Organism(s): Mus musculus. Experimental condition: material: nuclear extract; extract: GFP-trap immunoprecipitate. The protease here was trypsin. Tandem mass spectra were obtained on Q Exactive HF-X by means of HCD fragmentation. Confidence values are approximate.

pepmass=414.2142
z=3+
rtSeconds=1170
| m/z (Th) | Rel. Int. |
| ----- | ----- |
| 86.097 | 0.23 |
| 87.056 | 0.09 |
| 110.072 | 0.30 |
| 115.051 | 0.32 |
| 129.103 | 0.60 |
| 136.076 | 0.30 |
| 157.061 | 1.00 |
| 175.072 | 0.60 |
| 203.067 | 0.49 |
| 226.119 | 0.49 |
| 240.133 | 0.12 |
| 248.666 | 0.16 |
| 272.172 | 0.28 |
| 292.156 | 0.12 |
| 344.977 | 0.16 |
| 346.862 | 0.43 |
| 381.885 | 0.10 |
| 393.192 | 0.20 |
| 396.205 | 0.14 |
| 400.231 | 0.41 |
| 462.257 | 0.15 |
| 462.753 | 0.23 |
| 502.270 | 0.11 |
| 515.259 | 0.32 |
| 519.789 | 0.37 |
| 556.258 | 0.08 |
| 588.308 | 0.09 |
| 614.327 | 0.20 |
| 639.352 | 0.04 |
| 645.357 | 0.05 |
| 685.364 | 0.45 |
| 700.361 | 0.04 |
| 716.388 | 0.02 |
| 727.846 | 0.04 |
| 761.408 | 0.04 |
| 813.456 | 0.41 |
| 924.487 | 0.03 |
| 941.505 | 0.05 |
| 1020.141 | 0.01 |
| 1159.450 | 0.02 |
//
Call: SDPQKAVDQPR (secure)
Modifications: none | Formula: C51H85N17O19 | Calculated mass: 1239.6208 Da | Precursor mass error: +0.0 ppm | Bonds covered: 7 of 10 | Protein match: Methyl-CpG-binding domain protein 3 (Mbd3, Q9Z2D8) | Species: Mus musculus | Order not fixed by the main ion series: S1-D2, P3-Q4, P10-R11
Explained peaks: 175.072 a2, 203.067 b2, 226.119 internal PQ, 272.172 y2, 346.862 y9 3+, 400.231 y3, 462.257 y8-H2O 2+, 462.753 y8-NH3 2+, 515.259 y4, 519.789 y9 2+, 614.327 y5, 685.364 y6, 813.456 y7, 924.487 y8-NH3